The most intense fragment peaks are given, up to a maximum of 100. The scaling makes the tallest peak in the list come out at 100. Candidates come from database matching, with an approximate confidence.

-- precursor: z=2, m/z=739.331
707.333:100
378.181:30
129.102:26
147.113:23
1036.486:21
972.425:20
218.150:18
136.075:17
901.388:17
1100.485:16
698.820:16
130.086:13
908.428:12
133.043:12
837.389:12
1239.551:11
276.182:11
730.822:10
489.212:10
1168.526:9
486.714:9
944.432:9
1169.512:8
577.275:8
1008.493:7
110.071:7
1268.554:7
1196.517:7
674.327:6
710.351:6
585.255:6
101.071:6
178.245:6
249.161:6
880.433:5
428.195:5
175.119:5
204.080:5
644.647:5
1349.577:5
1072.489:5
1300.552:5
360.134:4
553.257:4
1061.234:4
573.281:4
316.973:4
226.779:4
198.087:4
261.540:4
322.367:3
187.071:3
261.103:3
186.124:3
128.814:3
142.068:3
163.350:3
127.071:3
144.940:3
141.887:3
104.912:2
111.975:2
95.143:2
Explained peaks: 101.071 [Q immonium], 129.102 [y1-H2O], 130.086 [y1-NH3], 133.043 [C(cam) immonium], 136.075 [Y immonium], 147.113 [y1], 218.150 [y2], 276.182 [a2], 360.134 [internal AQC[Carbamidomethyl]], 378.181 [y3], 486.714 [b8 2+], 489.212 [y4-NH3], 573.281 [b5-CH4SO], 577.275 [y5], 674.327 [b6-CH4SO], 707.333 [precursor-CH4SO 2+], 730.822 [precursor-NH3 2+], 837.389 [b7-CH4SO], 901.388 [b7], 908.428 [b8-CH4SO], 944.432 [a8], 972.425 [b8], 1036.486 [b9-CH4SO], 1072.489 [a9], 1100.485 [b9], 1196.517 [b10-CH4SO]
What it could be:
1. RFM[Oxidation]GETYAQC[Carbamidomethyl]AK (90%)
PTMs: oxidation on M3 and carbamidomethylation on C10
Chemical formula: C62H96N18O20S2
Cleavages seen: 5 of 11
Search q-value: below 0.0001
Protein match: Chaperone protein DnaK (dnaK, A0A2G8I9B2)
Observed mass: 1476.647 Da

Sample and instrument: Organism(s): Prevotella intermedia ATCC 25611 = DSM 20706. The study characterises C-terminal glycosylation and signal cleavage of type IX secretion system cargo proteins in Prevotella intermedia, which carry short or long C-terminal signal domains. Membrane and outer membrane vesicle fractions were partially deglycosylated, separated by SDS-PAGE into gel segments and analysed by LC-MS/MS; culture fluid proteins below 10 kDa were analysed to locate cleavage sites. Conditions of this sample: strain: ATCC 25611; medium: brain-heart infusion and tryptic soy broth with hemin, vitamin K and cysteine; time: 24 h growth. The proteins were cleaved with trypsin. Measurements were performed with Orbitrap Fusion Lumos as the instrument.